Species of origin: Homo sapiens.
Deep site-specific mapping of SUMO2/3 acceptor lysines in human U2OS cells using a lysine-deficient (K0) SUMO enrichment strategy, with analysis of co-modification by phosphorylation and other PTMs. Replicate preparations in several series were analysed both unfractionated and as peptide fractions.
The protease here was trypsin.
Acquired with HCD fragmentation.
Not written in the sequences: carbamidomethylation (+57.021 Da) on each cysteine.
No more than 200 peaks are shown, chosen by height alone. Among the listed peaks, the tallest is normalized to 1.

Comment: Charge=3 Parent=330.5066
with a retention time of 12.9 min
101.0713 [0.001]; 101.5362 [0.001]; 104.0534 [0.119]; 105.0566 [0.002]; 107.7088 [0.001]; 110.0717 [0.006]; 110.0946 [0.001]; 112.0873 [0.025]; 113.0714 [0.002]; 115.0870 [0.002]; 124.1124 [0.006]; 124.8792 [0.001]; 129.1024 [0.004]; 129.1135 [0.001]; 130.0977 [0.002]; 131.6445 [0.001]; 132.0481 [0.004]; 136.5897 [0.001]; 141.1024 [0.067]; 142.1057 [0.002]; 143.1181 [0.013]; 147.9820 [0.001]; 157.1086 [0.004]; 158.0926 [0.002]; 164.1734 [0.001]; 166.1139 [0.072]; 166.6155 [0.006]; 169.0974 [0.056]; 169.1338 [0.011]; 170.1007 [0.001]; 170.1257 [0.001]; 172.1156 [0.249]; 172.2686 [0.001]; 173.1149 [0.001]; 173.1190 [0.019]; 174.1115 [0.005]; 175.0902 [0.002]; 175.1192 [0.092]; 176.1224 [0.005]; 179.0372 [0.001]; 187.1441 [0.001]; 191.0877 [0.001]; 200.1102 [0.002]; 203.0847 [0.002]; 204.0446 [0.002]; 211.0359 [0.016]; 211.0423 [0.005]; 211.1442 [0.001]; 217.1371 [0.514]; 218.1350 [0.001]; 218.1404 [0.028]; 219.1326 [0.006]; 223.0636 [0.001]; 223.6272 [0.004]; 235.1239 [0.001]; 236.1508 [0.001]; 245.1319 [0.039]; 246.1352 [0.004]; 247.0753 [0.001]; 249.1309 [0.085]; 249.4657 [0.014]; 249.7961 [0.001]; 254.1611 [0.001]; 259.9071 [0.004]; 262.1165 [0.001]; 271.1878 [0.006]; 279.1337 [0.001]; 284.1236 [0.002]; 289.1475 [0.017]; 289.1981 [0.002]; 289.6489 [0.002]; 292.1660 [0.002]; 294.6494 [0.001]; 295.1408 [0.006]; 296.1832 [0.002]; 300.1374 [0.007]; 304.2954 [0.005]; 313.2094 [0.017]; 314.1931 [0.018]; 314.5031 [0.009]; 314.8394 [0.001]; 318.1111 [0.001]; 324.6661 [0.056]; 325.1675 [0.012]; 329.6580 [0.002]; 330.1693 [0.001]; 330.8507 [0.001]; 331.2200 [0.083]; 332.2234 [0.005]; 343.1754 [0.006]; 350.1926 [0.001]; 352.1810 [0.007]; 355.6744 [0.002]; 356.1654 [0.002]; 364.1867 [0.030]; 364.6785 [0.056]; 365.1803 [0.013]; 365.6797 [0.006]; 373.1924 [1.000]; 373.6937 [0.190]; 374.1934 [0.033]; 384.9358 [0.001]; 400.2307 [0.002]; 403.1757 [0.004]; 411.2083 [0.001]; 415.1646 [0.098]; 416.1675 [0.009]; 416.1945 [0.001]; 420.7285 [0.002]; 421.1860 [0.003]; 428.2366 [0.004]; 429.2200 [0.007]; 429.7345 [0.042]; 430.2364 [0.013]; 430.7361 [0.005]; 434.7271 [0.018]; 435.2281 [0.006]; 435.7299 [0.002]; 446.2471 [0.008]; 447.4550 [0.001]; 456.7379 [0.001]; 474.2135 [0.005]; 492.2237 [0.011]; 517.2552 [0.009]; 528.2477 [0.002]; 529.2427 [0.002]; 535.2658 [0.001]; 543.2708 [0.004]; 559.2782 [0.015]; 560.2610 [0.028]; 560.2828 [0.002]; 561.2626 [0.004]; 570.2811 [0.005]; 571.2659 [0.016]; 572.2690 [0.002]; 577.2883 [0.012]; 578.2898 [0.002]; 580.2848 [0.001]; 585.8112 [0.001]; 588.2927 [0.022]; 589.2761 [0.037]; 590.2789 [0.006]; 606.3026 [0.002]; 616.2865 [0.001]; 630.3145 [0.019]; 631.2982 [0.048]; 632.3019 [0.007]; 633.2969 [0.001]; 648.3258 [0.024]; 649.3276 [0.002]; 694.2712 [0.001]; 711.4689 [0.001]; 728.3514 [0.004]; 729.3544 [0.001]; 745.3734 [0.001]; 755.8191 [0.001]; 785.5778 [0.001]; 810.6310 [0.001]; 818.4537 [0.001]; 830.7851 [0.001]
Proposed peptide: MIPAMDRR
Probability correct: 99%
Mods: none | Formula: C40H72N14O11S2 | Monoisotopic mass: 988.4946 Da | Precursor error: +3.4 ppm | Matched intensity: 82% | Cleavages seen: 7 of 7 | Protein: Inhibitor of Bruton tyrosine kinase (IBTK, Q9P2D0) | Location: 930-937 | Species: Homo sapiens | Order not fixed by the main ion series: none
Labelled peaks: 104.0534 is imm(M), 105.0566 is imm(M) 13C, 112.0873 is imm(R-NH3), 129.1135 is imm(R), 141.1024 is internal PA-CO, 142.1057 is internal PA-CO 13C, 157.1086 is y(1)-H2O, 158.0926 is y(1)-NH3, 166.1139 is y(2)^2+, 166.6155 is y(2)^2+ 13C, 169.0974 is internal PA, 170.1007 is internal PA 13C, 175.0902 is internal AM-CO, 175.1192 is y(1), 176.1224 is y(1) 13C, 203.0847 is internal AM, 211.1442 is internal IP, 217.1371 is a(2), 218.1404 is a(2) 13C, 223.6272 is y(3)^2+, 245.1319 is b(2), 246.1352 is b(2) 13C, 247.0753 is internal MD, 249.1309 is y(6)^3+, 249.4657 is y(6)^3+ 13C, 289.1475 is y(4)^2+, 289.6489 is y(4)^2+ 13C, 300.1374 is internal PAM, 313.2094 is y(2)-H2O, 314.1931 is a(3), 318.1111 is internal AMD, 324.6661 is y(5)^2+, 325.1675 is y(5)^2+ 13C, 364.1867 is y(6)-H2O^2+, 364.6785 is y(6)-NH3^2+, 365.1803 is y(6)-NH3^2+ 13C, 365.6797 is y(6)-NH3^2+ 13C2, 373.1924 is y(6)^2+, 373.6937 is y(6)^2+ 13C, 374.1934 is y(6)^2+ 13C2, 403.1757 is internal MDR, 415.1646 is internal PAMD, 416.1675 is internal PAMD 13C, 420.7285 is y(7)-H2O^2+, 428.2366 is y(3)-H2O, 429.2200 is y(3)-NH3, 429.7345 is y(7)^2+, 430.2364 is y(7)^2+ 13C, 430.7361 is y(7)^2+ 13C2, 446.2471 is y(3), 474.2135 is internal AMDR, 559.2782 is y(4)-H2O, 560.2610 is y(4)-NH3, 560.2828 is y(4)-H2O 13C, 561.2626 is y(4)-NH3 13C, 571.2659 is internal PAMDR, 572.2690 is internal PAMDR 13C, 577.2883 is y(4), 578.2898 is y(4) 13C, 630.3145 is y(5)-H2O, 631.2982 is y(5)-NH3, 632.3019 is y(5)-NH3 13C, 648.3258 is y(5), 649.3276 is y(5) 13C, 728.3514 is y(6)-NH3, 729.3544 is y(6)-NH3 13C, 745.3734 is y(6)